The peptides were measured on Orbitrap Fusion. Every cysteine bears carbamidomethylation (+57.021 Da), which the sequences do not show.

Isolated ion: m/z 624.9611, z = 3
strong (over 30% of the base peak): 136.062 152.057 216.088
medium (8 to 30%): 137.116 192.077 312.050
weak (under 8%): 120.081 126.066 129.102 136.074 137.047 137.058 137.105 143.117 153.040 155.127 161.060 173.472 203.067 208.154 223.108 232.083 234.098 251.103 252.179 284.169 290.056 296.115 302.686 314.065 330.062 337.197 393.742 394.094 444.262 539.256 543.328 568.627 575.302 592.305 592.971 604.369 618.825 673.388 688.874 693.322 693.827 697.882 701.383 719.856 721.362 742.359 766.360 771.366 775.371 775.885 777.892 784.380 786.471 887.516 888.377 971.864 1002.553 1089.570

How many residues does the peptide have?
It contains 16 residues.

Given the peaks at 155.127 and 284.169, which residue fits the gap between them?
Gap 129.042: glutamate (E), residue mass 129.043.

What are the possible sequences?
- AK(+8.01)ESDFSDTLS(+79.97)PSK(+8.01)EK(+8.01) 99%

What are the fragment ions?
immonium F = 120.081 | y1-H2O+ = 137.116 | y1+ = 155.127 | b2+ = 208.154 | y2+ = 284.169 | y5++ = 302.686 | b3+ = 337.197 | y7-H3PO4++ = 393.742 | y8-H3PO4++ = 444.262 | b5+ = 539.256 | prec-H3PO4+++ = 592.305 | y5+ = 604.369 | y11-H3PO4++ = 618.825 | y6-H3PO4+ = 673.388 | y13-H3PO4++ = 719.856 | y6+ = 771.366 | y14-H3PO4++ = 784.380 | y7-H3PO4+ = 786.471 | y8-H3PO4+ = 887.516 | b8+ = 888.377 | y9-H3PO4+ = 1002.553 | y10-H3PO4+ = 1089.570

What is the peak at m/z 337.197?
It is b3+ at m/z 337.197: the first 3 residues (AKE), charge 1+.

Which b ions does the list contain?
b2, b3, b5 and b8.